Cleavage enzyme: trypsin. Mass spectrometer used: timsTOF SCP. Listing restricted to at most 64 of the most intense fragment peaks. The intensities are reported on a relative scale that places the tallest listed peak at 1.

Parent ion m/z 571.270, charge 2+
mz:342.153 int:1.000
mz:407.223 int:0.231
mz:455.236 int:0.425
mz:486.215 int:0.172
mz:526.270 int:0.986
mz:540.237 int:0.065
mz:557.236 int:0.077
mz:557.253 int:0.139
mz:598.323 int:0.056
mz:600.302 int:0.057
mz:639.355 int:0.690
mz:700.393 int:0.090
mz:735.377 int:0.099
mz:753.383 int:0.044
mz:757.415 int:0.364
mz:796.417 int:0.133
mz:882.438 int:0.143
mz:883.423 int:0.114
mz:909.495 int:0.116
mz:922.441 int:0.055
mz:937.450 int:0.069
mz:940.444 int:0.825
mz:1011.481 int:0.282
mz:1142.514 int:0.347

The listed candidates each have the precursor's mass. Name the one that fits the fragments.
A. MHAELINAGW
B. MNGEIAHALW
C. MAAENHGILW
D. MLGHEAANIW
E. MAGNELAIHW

Option E, MAGNELAIHW. Ion matches (b and y): 1 for A, 2 for B, 1 for C, 1 for D and 6 for E.

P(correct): 0.99
Peaks accounted for: y2 = 342.153, y3 = 455.236, y4 = 526.270, y5 = 639.355, y7 = 882.438, y8-NH3 = 922.441, b9 = 937.450